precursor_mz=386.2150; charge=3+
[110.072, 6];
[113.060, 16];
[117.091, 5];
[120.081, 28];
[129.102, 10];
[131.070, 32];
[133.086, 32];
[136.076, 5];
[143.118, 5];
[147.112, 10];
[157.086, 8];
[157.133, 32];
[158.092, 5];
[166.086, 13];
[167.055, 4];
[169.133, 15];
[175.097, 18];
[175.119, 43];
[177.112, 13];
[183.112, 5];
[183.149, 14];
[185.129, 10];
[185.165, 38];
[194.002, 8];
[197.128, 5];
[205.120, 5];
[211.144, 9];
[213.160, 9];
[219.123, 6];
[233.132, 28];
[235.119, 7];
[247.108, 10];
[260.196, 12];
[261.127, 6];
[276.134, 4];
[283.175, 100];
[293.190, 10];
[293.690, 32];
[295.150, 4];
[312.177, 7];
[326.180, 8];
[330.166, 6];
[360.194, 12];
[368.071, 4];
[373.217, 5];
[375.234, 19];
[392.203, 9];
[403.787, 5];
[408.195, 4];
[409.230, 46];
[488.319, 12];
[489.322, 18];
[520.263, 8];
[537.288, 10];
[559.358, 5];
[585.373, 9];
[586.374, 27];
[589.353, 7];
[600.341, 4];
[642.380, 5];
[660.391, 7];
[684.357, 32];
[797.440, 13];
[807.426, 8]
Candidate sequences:
* LVM(+15.99)IFQPHR (moderate, 80%)
* LVM(+15.99)LFQPHR (very weak, 15%)
The sequence fits with Ile and with Leu.
Observed mass: 1155.623 Da
Fragment ions, assuming the first: y1 175.119, y2 312.177, y3 409.230, y3^2+ 205.120, y4 537.288, y5 684.357, y6 797.440, b2 213.160, b3 360.194, y1-NH3 158.092, y2-NH3 295.150, y3-NH3 392.203, y4-NH3 520.263, a2 185.165, int(M(+15.99)IF) 408.195, imm H 110.072, imm F 120.081

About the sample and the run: The digestion used trypsin. The instrument in this experiment was Q Exactive; ions were fragmented by HCD.